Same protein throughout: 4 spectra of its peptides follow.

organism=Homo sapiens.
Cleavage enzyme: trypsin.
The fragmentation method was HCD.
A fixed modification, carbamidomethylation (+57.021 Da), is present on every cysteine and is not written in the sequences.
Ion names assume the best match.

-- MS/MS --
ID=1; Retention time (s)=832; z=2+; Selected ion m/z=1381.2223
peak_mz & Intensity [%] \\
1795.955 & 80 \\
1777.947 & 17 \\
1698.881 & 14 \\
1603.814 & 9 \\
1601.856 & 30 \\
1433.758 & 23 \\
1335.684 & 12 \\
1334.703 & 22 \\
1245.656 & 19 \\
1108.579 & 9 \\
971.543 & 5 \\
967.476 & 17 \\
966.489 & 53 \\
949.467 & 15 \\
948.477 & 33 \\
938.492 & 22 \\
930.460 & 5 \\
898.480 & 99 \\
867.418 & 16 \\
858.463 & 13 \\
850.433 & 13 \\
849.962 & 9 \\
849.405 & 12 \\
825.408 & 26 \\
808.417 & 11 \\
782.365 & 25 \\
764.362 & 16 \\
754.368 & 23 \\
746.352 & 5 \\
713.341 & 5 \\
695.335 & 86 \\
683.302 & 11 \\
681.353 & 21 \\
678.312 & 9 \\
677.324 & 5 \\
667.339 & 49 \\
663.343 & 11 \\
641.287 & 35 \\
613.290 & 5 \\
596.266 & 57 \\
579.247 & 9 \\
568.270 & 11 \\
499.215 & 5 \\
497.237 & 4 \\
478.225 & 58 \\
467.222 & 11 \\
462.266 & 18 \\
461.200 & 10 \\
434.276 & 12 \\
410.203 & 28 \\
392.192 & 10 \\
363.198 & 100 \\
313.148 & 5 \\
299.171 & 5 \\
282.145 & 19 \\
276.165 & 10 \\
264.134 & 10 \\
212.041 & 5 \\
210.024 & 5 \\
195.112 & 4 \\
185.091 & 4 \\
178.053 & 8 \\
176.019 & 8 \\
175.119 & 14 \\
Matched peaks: 363.198 y3, 898.480 y17++, 1795.955 y17, 478.225 y4, 596.266 int(PPSQGE), 966.489 b10, 641.287 y5, 948.477 b10-H2O, 1601.856 y15, 410.203 int(PPSQ), 825.408 y7, 754.368 y6, 1334.703 y12, 938.492 y8, 681.353 b7, 1245.656 y24++, 282.145 int(SPP), 1777.947 y17-H2O, 867.418 b9, 949.467 b10-NH3, 175.119 y1, 1698.881 y16, 849.405 b9-H2O, 663.343 b7-H2O, 467.222 int(PPSQG), 264.134 int(SPP-H2O), 276.165 y2, 461.200 y4-NH3, 849.962 y16++, 499.215 int(PSQGE), 313.148 int(PSQ), 185.091 int(SP), 195.112 int(PP)
Candidate: LASPPSQGEVPPGPLPEAVLALYN[+0.9840]STR
P(correct): 0.99

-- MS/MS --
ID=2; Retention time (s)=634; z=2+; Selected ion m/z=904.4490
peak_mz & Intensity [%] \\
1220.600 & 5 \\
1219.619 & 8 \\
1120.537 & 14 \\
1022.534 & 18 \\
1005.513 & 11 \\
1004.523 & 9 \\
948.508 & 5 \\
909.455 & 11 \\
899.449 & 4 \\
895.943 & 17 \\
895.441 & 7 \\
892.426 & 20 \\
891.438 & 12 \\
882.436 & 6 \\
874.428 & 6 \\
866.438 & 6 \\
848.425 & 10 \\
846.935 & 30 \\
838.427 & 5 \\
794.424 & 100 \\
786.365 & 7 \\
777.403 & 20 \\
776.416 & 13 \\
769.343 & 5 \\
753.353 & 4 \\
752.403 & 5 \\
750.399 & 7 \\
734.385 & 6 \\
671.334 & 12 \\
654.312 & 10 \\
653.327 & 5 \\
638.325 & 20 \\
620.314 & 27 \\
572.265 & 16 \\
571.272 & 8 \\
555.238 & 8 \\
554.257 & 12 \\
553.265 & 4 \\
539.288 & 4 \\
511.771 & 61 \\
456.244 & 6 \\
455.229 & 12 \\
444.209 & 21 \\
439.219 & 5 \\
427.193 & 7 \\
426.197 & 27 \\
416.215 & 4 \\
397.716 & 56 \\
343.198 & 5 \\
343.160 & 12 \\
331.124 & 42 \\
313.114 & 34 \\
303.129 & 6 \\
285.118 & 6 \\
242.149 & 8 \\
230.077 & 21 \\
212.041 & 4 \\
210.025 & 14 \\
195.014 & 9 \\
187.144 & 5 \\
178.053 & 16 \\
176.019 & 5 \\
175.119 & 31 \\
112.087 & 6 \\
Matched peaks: 794.424 y7, 511.771 y9++, 331.124 b3, 313.114 b3-H2O, 175.119 y1, 846.935 y15++, 426.197 b4-H2O, 230.077 b2, 444.209 b4, 777.403 y7-NH3, 892.426 y8-NH3, 1022.534 y9, 895.943 p-NH3++, 572.265 b5, 1120.537 y10-NH3, 776.416 y7-H2O, 455.229 y8++, 671.334 b6, 891.438 y8-H2O, 554.257 b5-H2O, 343.160 int(QVD), 909.455 y8, 1005.513 y9-NH3, 654.312 b6-NH3, 1004.523 y9-H2O, 555.238 b5-NH3, 242.149 int(LQ), 786.365 b7, 895.441 p-H2O++, 112.087 imm R-NH3, 303.129 a3, 456.244 int(LQVD), 343.198 int(TLQ), 838.427 y15-NH3++, 653.327 b6-H2O, 899.449 b8, 416.215 a4
Candidate: DNTLQVDIN[+0.9840]GFTTGRR
P(correct): 0.99

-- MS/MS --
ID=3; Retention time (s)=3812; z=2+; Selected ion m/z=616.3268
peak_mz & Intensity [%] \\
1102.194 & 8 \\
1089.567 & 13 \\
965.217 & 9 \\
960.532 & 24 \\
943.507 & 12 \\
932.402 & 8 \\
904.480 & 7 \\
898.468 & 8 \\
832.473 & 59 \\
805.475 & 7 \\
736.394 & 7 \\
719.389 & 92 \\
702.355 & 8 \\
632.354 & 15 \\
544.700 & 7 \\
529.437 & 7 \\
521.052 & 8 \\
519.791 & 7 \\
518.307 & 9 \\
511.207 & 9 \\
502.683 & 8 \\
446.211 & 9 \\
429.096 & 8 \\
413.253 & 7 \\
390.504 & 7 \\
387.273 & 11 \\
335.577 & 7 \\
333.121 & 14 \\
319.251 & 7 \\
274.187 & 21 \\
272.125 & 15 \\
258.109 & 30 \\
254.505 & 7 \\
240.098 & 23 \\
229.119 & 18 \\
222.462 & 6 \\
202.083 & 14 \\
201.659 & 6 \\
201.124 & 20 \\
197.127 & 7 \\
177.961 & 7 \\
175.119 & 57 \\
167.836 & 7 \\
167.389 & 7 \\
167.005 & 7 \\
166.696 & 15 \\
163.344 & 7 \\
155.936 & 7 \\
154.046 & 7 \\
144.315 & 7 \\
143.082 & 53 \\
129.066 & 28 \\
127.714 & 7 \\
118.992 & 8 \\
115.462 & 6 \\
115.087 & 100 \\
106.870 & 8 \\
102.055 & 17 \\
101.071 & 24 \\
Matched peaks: 115.087 a1, 719.389 y6, 832.473 y7, 175.119 y1, 143.082 b1, 258.109 int(EQ), 101.071 imm Q, 960.532 y8, 240.098 int(EQ-H2O), 274.187 y2, 201.124 int(LS), 102.055 imm E, 272.125 b2, 632.354 y5, 333.121 int(SNM), 202.083 int(SN), 1089.567 y9, 943.507 y8-NH3, 387.273 y3, 446.211 int(LSNM), 518.307 y4, 702.355 y6-NH3
Candidate: [+43.0058]-VEQLSNMIVR
P(correct): 0.99

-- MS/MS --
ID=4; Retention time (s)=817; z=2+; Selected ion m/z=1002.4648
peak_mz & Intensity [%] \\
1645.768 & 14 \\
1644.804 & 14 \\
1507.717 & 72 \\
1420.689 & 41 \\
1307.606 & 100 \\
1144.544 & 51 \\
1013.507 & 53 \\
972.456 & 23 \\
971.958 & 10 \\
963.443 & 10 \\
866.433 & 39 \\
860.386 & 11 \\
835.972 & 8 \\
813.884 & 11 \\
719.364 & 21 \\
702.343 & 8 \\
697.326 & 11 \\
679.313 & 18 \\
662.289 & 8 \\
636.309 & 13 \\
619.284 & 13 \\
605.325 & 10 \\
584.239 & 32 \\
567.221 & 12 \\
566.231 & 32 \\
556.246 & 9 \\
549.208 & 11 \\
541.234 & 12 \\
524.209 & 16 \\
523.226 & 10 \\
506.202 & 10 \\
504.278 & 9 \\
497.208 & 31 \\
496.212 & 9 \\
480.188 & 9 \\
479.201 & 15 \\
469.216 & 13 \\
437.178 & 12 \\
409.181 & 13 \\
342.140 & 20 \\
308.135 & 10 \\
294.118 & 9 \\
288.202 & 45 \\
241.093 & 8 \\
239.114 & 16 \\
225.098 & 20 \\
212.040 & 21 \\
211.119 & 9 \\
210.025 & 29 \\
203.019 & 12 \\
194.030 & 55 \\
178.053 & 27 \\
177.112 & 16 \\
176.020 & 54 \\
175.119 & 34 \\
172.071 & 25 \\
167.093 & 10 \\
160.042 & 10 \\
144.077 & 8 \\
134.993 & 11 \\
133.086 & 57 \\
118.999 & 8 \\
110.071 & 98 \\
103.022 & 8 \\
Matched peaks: 1307.606 y10, 110.071 imm H, 1507.717 y12, 1013.507 y8, 1144.544 y9, 288.202 y2, 1420.689 y11, 866.433 y7, 175.119 y1, 584.239 b5, 566.231 b5-H2O, 497.208 b4, 172.071 b1, 719.364 y6, 225.098 int(HS), 342.140 b3-H2O, 679.313 b6-H2O, 239.114 int(TH), 479.201 b4-H2O, 469.216 a4, 860.386 b7, 813.884 y13-H2O++, 697.326 b6, 605.325 y5, 480.188 b4-NH3, 496.212 b8++, 504.278 y4, 556.246 a5, 211.119 int(TH-CO), 241.093 b2-H2O, 144.077 a1, 702.343 y6-NH3
Candidate: [+43.0058]-QSTHSIYMFFNTSELR
P(correct): 0.99

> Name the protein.
Transforming growth factor beta-1 proprotein (TGFB1, P01137).

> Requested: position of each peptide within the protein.
LASPPSQGEVPPGPLPEAVLALYNSTR (59-85), QSTHSIYMFFNTSELR (126-141), DNTLQVDINGFTTGRR (229-244), VEQLSNMIVR (376-385).

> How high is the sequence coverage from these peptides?
69 out of 390 residues (18%).